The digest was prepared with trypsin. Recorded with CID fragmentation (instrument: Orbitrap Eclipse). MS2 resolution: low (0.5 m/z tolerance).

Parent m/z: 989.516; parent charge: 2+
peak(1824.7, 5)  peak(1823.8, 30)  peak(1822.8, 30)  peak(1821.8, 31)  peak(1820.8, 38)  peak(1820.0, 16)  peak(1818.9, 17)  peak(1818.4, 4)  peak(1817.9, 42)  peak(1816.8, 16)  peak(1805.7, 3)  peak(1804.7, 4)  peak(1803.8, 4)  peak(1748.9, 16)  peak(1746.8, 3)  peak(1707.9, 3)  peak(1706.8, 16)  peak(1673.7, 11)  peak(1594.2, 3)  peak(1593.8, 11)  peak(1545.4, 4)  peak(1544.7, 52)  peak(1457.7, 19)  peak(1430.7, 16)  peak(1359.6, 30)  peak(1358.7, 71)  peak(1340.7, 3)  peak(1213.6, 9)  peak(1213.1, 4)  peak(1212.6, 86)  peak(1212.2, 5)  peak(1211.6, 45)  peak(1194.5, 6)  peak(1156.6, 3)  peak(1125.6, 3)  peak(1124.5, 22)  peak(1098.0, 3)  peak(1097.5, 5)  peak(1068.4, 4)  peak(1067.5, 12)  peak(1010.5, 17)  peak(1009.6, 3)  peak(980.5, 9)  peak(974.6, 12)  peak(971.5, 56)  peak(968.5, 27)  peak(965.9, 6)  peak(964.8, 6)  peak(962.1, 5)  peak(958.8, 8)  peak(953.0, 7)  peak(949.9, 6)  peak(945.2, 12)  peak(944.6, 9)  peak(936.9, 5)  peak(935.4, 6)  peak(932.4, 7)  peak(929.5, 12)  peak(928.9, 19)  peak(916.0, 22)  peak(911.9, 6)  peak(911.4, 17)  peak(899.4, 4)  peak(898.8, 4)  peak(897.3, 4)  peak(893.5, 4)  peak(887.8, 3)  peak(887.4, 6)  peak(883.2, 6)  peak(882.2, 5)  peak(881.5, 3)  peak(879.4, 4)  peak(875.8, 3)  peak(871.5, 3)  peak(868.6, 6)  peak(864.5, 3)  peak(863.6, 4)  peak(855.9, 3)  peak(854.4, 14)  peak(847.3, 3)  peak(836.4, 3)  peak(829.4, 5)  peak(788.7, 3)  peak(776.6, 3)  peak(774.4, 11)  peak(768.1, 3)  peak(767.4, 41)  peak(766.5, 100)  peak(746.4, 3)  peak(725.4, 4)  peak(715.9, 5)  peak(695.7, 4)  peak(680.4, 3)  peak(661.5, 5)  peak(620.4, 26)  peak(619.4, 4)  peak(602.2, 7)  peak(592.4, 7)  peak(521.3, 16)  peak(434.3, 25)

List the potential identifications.
1. (tmtpro)-ESVFSGVSDFAYLPR: 0.99

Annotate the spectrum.
b1 = 434.3, b2 = 521.3, a3 = 592.4, y5 = 619.4, b3 = 620.4, y6 = 766.5, b5-H2O = 836.4, b5 = 854.4, y7 = 881.5, b6-H2O = 893.5, b6 = 911.4, y8 = 968.5, parent-H2O++ = 980.5, b7 = 1010.5, y9 = 1067.5, y9 M+1 = 1068.4, b8 = 1097.5, y10 = 1124.5, y10 M+1 = 1125.6, y11 = 1211.6, b9 = 1212.6, y12-H2O = 1340.7, y12 = 1358.7, b11 = 1430.7, y13 = 1457.7, y14 = 1544.7, b12 = 1593.8, b13 = 1706.8, b13 M+1 = 1707.9, b14 = 1803.8, b14 M+1 = 1804.7

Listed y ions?
y5, y6, y7, y8, y9, y10, y11, y12, y13 and y14.

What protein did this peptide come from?
5-deoxy-glucuronate isomerase (KY5_2884c, A0A291Q8E3), residues 75 to 89.

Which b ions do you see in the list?
b1, b2, b3, b5, b6, b7, b8, b9, b11, b12, b13 and b14.

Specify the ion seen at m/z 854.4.
m/z 854.4 is due to b5, that is, the first 5 residues (ESVFS), charge 1+.